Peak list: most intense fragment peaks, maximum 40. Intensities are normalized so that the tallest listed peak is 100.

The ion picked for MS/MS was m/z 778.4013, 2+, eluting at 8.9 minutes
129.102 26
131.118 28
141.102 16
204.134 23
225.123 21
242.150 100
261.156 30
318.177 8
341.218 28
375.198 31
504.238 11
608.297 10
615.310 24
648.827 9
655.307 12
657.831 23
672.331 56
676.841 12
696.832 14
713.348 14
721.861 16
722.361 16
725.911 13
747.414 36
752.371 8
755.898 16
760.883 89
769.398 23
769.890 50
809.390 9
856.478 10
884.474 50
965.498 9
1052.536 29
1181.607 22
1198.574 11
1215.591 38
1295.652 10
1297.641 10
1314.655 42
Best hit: no confident match
Measured neutral mass: 1554.788 Da

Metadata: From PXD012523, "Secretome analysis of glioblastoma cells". The sample derives from Homo sapiens. Conditions of this sample: strain: LN308 glioblastoma cell line; material: conditioned medium (secretome); medium: serum-free DMEM; extract: ethanol-precipitated proteins, tryptic digest. Digested with trypsin. Fragment spectra were generated by HCD and measured on Q Exactive.